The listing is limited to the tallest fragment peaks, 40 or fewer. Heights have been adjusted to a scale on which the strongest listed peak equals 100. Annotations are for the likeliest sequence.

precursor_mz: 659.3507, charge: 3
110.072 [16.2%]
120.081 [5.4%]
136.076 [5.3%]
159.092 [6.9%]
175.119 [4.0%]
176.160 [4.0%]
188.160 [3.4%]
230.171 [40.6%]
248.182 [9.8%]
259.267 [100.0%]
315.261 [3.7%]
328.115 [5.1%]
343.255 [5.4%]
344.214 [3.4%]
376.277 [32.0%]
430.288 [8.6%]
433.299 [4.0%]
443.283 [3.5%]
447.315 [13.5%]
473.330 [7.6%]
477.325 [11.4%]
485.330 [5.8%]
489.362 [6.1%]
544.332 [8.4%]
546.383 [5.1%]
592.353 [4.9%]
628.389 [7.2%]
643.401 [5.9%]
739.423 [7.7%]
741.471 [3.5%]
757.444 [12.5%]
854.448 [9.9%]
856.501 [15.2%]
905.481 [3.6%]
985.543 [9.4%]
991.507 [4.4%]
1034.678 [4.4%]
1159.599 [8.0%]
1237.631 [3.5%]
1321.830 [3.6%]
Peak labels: 230.17: intact tag | 376.28: y1 | 447.32: y2 | 757.44: b5 | 430.29: y2-NH3 | 544.33: b3 | 159.09: immonium W | 643.40: b4 | 546.38: y3 | 905.48: y6 | 443.28: b2 | 344.21: b1
Putative peptide: (tmt)-NVTVNWQDDEVAK(tmt) [90%]
Modifications: a TMT 6/10/11-plex tag on the N-terminus and a TMT 6/10/11-plex tag on K13
Molecular formula: C81[13C]8H140N20[15N]2O28
Monoisotopic mass: 1975.0417 Da
Mass error: -5.8 ppm
Share of listed intensity explained: 34%
Bond coverage: 9 of 12
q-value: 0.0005
From protein: Aminopeptidase AmpS (ampS, P39762)
Protein positions: 54-66
Organism: Bacillus subtilis
Precursor neutral mass: 1975.030 Da

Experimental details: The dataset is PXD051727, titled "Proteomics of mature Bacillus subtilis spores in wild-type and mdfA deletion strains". Sample species: Bacillus subtilis PY79. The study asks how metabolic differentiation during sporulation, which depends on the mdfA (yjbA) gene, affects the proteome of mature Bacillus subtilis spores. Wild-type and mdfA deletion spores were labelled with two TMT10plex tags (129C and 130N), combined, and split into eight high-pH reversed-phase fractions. The sample: strain: PY79; material: mature spores; extract: high pH reversed-phase peptide fraction; fraction: 3. Protease used: trypsin. Instrument = Orbitrap Fusion.